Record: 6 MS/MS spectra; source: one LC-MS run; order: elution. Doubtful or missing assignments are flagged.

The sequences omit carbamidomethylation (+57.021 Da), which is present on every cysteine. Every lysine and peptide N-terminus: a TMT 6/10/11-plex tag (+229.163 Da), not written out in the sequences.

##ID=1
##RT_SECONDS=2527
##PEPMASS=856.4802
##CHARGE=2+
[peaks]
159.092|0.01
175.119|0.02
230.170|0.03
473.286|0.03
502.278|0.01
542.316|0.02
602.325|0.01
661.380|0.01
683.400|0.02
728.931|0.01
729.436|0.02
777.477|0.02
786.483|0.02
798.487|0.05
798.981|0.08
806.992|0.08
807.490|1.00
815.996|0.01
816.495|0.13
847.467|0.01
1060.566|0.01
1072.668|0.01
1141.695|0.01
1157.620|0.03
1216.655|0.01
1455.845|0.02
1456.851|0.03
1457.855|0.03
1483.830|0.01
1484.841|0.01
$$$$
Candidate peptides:
- GSVS(ph)LKELNAR: toss-up
- GS(ph)VSLKELNAR: long shot
These differ only in where the modification sits.
Ion assignments, taking the likeliest candidate: 175.119 -> y1, 230.170 -> cleaved tag, 473.286 -> b3, 542.316 -> b4-H3PO4, 602.325 -> y5, 807.490 -> p-H3PO4^2+, 847.467 -> p-H2O^2+, 1072.668 -> y7, 1141.695 -> b7-H3PO4

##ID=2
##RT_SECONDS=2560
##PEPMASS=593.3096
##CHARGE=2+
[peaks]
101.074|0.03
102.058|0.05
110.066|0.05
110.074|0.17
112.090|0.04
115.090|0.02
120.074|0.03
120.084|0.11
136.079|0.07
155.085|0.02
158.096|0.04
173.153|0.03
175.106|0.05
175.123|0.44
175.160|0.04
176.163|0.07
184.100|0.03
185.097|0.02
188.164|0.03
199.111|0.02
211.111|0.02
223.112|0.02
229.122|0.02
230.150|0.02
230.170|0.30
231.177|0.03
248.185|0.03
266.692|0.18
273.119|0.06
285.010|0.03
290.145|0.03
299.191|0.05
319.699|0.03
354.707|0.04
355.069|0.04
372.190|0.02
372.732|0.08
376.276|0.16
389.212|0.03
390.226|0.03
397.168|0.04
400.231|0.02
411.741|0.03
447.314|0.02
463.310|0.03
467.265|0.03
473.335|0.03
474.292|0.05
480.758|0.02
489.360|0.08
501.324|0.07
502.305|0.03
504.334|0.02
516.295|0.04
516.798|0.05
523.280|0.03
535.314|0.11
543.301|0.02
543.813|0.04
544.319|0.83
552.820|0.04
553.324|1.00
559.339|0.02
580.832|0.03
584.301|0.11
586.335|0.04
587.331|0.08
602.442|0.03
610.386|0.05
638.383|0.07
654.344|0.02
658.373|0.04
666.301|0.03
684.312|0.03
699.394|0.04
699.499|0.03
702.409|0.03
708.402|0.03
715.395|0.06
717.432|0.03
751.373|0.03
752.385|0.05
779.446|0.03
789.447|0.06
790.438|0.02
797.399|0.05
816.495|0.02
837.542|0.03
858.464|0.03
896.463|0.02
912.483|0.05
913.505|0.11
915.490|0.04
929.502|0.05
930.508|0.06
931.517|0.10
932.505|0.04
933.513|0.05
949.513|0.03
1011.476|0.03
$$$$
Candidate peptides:
- S(ph)SSLLVDR: likely
Ion assignments: 230.170 -> cleaved tag, 273.119 -> y2-NH3, 290.145 -> y2, 299.191 -> y5-H2O^2+, 372.190 -> y3-NH3, 389.212 -> y3, 397.168 -> b1, 502.305 -> y4, 544.319 -> p-H3PO4^2+, 584.301 -> p-H2O^2+, 586.335 -> b4-H3PO4, 666.301 -> b4-H2O, 684.312 -> b4, 702.409 -> y6, 789.447 -> y7, 797.399 -> b5, 896.463 -> b6, 913.505 -> b7-H3PO4, 1011.476 -> b7

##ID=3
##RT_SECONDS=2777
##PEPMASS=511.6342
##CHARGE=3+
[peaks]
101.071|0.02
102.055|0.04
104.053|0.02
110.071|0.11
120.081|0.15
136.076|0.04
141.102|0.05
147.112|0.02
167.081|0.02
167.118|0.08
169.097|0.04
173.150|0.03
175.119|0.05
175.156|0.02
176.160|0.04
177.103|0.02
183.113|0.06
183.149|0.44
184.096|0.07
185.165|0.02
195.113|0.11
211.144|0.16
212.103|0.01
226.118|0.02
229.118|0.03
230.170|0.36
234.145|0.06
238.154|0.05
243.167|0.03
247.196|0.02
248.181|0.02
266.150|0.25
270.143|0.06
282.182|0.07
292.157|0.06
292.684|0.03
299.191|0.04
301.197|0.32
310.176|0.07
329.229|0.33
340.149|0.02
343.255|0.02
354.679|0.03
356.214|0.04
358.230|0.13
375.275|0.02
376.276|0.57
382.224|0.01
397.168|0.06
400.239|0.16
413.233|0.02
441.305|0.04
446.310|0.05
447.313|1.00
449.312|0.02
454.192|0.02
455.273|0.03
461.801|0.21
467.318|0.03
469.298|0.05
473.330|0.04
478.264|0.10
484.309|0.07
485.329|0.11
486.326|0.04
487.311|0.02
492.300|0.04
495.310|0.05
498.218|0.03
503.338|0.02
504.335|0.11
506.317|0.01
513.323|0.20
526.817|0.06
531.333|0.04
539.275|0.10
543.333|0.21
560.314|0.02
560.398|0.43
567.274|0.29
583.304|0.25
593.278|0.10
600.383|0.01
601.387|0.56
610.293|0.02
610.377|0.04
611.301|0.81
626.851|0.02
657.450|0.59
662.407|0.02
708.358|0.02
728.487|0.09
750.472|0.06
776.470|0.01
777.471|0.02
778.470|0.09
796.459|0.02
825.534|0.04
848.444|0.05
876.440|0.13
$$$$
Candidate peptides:
- S(ph)TIPPAPLAK: very likely
- ST(ph)IPPAPLAK: long shot
These differ only in where the modification sits.
Mass error: +1.8 ppm
Share of listed intensity explained: 61%
Taxon: Mus musculus
Order not shown by the fragments: none
Ion assignments, taking the likeliest candidate: 141.102 -> PA-CO internal, 167.118 -> PP-CO internal, 169.097 -> PA internal, 183.149 -> IP-CO internal, 195.113 -> PP internal, 211.144 -> IP internal, 230.170 -> cleaved tag, 266.150 -> PPA internal, 282.182 -> APL internal, 329.229 -> y4^2+, 376.276 -> y1, 397.168 -> b1, 400.239 -> b2-H3PO4, 447.313 -> y2, 461.801 -> y7^2+, 498.218 -> b2, 513.323 -> b3-H3PO4, 560.398 -> y3, 583.304 -> a3, 610.377 -> b4-H3PO4, 611.301 -> b3, 657.450 -> y4, 708.358 -> b4, 728.487 -> y5, 778.470 -> b6-H3PO4, 825.534 -> y6, 848.444 -> a6, 876.440 -> b6

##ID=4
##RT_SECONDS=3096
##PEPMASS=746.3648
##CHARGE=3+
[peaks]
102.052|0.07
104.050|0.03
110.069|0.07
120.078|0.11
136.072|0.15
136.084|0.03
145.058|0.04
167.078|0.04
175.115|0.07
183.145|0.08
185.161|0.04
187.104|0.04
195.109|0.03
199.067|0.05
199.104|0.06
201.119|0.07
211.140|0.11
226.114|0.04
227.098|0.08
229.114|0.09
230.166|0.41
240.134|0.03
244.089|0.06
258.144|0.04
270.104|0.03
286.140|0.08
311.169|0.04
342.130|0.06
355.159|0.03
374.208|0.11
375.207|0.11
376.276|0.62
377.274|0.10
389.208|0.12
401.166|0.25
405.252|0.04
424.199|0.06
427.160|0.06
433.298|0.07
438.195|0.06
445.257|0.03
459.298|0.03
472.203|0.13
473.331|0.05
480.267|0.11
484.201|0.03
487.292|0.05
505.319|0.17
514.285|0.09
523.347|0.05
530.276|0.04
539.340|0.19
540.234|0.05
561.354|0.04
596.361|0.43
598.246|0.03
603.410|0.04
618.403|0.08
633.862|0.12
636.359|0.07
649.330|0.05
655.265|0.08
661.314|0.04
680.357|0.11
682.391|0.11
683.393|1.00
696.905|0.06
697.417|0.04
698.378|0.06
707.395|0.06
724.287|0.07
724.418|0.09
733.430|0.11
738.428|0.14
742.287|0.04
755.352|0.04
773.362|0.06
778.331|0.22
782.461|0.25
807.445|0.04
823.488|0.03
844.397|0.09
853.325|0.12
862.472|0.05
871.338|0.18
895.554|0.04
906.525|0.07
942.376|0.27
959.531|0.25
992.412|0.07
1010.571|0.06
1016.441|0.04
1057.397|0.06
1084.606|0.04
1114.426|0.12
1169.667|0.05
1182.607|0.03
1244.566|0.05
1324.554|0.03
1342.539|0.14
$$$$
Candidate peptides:
- SS(ph)GGGSEAN(deam)GLDLVSGYK: very likely
Mass error: +2.7 ppm
Share of listed intensity explained: 43%
Taxon: Mus musculus
Order not shown by the fragments: S1-S2, S6-E7
Ion assignments: 286.140 -> N(deam)GL internal, 376.276 -> y1, 401.166 -> N(deam)GLD internal, 484.201 -> b2, 539.340 -> y2, 596.361 -> y3, 598.246 -> b4, 655.265 -> b5, 683.393 -> y4, 724.287 -> b6-H2O, 773.362 -> b7-H3PO4, 782.461 -> y5, 844.397 -> b8-H3PO4, 853.325 -> b7-H2O, 871.338 -> b7, 895.554 -> y6, 942.376 -> b8, 1010.571 -> y7, 1016.441 -> b10-H3PO4, 1057.397 -> b9, 1114.426 -> b10, 1244.566 -> b12-H3PO4, 1342.539 -> b12

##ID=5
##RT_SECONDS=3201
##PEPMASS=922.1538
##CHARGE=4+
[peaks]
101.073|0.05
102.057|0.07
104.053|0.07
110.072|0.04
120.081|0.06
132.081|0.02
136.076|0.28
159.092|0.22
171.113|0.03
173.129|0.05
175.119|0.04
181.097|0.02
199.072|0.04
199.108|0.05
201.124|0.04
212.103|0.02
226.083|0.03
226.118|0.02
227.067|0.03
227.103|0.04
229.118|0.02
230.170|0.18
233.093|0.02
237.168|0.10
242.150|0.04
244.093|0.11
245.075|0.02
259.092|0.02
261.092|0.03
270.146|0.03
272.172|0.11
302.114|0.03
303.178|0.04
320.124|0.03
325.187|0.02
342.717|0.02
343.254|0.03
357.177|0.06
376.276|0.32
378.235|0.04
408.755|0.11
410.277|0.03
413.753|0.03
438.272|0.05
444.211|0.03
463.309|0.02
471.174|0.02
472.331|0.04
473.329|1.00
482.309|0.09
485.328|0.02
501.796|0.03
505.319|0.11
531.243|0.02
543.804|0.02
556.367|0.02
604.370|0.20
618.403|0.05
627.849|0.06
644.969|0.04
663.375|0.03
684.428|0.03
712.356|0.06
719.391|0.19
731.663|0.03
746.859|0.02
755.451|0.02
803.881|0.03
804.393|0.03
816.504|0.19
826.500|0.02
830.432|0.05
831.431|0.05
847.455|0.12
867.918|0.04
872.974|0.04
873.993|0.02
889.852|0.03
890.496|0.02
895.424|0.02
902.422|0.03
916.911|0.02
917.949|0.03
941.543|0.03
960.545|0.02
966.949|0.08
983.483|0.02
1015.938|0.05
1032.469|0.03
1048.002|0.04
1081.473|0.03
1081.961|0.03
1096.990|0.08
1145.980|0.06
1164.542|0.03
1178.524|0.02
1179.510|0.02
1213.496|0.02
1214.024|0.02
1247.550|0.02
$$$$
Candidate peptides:
- LEETEVRS(ph)VAS(ph)NQS(ph)EMEYSSLQDMPK: very likely
Mass error: +2.1 ppm
Share of listed intensity explained: 56%
Taxon: Mus musculus
Order not shown by the fragments: E2-E5, V6-R7, S8-A10, S11-Q13, S14-S20
Ion assignments: 101.073 -> imm(Q), 102.057 -> imm(E), 104.053 -> imm(M), 136.076 -> imm(Y), 171.113 -> VA internal, 173.129 -> SL-CO internal, 201.124 -> SL internal, 229.118 -> EV internal, 230.170 -> cleaved tag, 237.168 -> y2^2+, 242.150 -> LQ internal, 244.093 -> QD internal, 259.092 -> EE internal, 261.092 -> EM internal, 343.254 -> b1, 357.177 -> LQD internal, 376.276 -> y1, 444.211 -> SLQD internal, 473.329 -> y2, 543.804 -> b7^2+, 604.370 -> y3, 627.849 -> b9-H3PO4^2+, 712.356 -> b10^2+, 719.391 -> y4, 803.881 -> b12-H3PO4^2+, 830.432 -> y5-NH3, 831.431 -> b5, 847.455 -> y5, 867.918 -> b13-H3PO4^2+, 916.911 -> b13^2+, 960.545 -> y6, 1015.938 -> b15-H3PO4^2+, 1145.980 -> b17-H3PO4^2+

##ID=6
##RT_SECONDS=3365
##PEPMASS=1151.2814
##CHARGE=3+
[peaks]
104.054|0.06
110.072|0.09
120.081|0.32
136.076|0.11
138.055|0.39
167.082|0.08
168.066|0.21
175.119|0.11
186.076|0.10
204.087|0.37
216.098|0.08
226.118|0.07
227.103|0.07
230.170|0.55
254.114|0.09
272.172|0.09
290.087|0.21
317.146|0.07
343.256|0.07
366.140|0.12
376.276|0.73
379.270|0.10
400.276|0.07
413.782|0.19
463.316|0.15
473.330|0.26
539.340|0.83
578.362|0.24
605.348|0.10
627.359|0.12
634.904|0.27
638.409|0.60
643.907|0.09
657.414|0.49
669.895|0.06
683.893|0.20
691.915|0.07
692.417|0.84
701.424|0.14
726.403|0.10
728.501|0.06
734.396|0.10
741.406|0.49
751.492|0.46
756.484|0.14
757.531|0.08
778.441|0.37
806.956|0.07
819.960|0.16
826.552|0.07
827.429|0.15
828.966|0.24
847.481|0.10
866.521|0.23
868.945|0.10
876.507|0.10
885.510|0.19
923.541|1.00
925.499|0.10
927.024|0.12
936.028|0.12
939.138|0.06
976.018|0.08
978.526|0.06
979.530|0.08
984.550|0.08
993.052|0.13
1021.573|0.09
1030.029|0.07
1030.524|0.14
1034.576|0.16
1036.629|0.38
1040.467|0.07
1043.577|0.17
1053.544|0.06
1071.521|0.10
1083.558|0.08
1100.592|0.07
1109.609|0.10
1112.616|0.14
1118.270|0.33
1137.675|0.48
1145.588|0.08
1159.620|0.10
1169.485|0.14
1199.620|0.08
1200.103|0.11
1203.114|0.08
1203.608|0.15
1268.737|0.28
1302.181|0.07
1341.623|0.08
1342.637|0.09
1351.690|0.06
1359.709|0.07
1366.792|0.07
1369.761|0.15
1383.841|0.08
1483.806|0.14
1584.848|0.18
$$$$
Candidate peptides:
- GIKS(ph)VTELN(deam)GDTITNTMTLGDIVYK: very likely
Mass error: +1.3 ppm
Share of listed intensity explained: 59%
Taxon: Mus musculus
Order not shown by the fragments: G1-I2, S4-L8, G10-D11, T12-I13, T16-M17
Ion assignments: 104.054 -> imm(M), 136.076 -> imm(Y), 216.098 -> TN internal, 230.170 -> cleaved tag, 317.146 -> TNT internal, 376.276 -> y1, 379.270 -> b3^2+, 400.276 -> b2, 413.782 -> b4-H3PO4^2+, 463.316 -> b5-H3PO4^2+, 539.340 -> y2, 578.362 -> b7-H3PO4^2+, 634.904 -> b8-H3PO4^2+, 638.409 -> y3, 683.893 -> b8^2+, 692.417 -> b9-H3PO4^2+, 741.406 -> b9^2+, 751.492 -> y4, 757.531 -> b3, 778.441 -> b11-H3PO4^2+, 826.552 -> b4-H3PO4, 827.429 -> b11^2+, 828.966 -> b12-H3PO4^2+, 866.521 -> y5, 868.945 -> b12-H2O^2+, 885.510 -> b13-H3PO4^2+, 923.541 -> y6, 925.499 -> b13-H2O^2+, 936.028 -> b14-H3PO4^2+, 976.018 -> b14-H2O^2+, 993.052 -> b15-H3PO4^2+, 1036.629 -> y7, 1043.577 -> b16-H3PO4^2+, 1083.558 -> b16-H2O^2+, 1137.675 -> y8, 1159.620 -> b18-H3PO4^2+, 1200.103 -> b18-NH3^2+, 1302.181 -> b21-H3PO4^2+, 1369.761 -> y10, 1483.806 -> y11, 1584.848 -> y12

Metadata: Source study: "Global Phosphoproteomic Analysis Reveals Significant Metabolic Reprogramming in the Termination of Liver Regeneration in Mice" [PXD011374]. The sample originates from Mus musculus. The sample: material: liver; extract: phosphopeptides (IMAC enrichment). The digesting enzyme was trypsin. Recorded with HCD fragmentation (instrument: Q Exactive Plus).